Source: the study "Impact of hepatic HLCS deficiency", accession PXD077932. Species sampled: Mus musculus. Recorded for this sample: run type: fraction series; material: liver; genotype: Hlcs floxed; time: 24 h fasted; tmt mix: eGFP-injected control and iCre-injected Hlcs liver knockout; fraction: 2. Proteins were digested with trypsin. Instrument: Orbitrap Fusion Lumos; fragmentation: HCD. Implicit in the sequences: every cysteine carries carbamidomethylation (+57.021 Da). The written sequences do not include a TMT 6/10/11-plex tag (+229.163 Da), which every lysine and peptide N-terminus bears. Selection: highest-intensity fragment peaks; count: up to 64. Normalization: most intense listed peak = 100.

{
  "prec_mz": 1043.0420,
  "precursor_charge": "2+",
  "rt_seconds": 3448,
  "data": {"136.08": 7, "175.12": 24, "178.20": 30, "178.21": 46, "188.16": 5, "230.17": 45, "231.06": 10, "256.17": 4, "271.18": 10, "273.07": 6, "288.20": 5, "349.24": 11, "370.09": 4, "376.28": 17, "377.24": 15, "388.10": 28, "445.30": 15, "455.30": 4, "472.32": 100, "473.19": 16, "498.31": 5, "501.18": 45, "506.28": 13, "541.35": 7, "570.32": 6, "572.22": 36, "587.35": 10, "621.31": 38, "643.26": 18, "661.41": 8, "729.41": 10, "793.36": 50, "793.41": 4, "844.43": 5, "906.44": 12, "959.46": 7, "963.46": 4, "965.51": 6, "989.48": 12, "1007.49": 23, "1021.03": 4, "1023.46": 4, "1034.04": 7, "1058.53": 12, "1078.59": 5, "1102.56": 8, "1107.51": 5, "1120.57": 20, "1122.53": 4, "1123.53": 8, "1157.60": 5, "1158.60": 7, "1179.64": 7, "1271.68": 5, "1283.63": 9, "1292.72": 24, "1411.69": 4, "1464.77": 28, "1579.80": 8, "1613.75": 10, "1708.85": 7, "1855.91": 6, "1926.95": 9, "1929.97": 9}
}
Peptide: FEDGDLTLYQSN(+0.98)AILR
Confidence in the match: very strong
Modifications: deamidation on N12
Monoisotopic mass: 2084.0629 Da
Precursor error: +3.1 ppm
Bonds covered: 13 of 15
Order not shown by the fragments: G4-D5, A13-I14
Fragment ions: 175.12 y1, 288.20 y2, 472.32 y4, 587.35 y5, 965.51 y8, 1078.59 y9, 1179.64 y10, 1292.72 y11, 1464.77 y13, 1579.80 y14, 1708.85 y15, 377.24 b1, 506.28 b2, 621.31 b3, 793.36 b5, 906.44 b6, 1007.49 b7, 1120.57 b8, 1283.63 b9, 1411.69 b10, 1613.75 b12, 271.18 y2-NH3, 455.30 y4-NH3, 570.32 y5-NH3, 989.48 b7-H2O, 1102.56 b8-H2O, 349.24 a1, 1034.04 parent-H2O^2, 136.08 imm. Y, 230.17 intact tag